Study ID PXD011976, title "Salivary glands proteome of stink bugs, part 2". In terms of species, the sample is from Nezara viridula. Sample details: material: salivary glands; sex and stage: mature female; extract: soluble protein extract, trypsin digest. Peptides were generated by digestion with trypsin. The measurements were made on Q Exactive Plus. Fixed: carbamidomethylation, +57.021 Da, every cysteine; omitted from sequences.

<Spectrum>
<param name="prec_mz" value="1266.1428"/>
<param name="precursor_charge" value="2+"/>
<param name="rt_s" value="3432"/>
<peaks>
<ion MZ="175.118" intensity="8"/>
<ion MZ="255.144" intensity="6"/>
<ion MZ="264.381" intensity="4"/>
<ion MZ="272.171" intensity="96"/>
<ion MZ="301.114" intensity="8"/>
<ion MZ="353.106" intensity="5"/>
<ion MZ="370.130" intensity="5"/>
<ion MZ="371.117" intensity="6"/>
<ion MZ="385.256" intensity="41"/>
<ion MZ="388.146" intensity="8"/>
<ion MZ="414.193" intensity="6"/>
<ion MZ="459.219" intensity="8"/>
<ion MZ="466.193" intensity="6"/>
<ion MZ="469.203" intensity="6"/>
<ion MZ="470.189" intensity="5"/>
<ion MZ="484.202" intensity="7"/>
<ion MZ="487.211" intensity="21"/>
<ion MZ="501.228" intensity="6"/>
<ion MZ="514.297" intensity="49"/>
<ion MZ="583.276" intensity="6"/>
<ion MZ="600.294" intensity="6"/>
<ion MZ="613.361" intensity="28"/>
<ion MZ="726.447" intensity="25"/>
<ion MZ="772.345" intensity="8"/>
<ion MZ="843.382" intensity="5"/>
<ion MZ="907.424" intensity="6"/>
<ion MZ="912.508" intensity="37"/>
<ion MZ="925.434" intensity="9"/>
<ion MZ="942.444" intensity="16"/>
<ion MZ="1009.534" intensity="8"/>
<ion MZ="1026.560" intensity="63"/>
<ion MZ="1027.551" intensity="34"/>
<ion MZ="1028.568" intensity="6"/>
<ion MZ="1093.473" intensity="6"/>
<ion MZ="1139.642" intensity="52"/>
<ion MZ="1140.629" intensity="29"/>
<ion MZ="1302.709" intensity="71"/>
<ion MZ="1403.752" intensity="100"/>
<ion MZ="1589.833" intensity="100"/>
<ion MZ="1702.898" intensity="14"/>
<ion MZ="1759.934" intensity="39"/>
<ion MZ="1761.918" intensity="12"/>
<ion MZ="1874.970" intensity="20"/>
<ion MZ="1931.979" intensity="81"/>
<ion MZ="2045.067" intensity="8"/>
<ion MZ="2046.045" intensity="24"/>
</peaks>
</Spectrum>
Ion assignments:
175.118 y1
255.144 y2-NH3
272.171 y2
301.114 int(NGE)
385.256 y3
388.146 int(SNGE)
459.219 a5
469.203 b5-H2O
470.189 b5-NH3
487.211 b5
514.297 y4
583.276 b6-NH3
600.294 b6
613.361 y5
726.447 y6
772.345 b8
912.508 y8
925.434 b10-NH3
942.444 b10
1009.534 y9-NH3
1026.560 y9
1139.642 y10
1302.709 y11
1403.752 y12
1589.833 y13
1702.898 y14
1759.934 y15
1874.970 y16
1931.979 y17
2045.067 y18
Candidate sequences: {"VSNGEIGDGLWTYINGELVEIPR": 0.99}
PTMs: none
Formula: C113H175N29O37
Theoretical neutral mass: 2530.2704 Da
Matched intensity: 85%
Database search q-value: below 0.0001
Precursor neutral mass: 2530.271 Da
Stretches of unproven order: V1-E5, G16-E17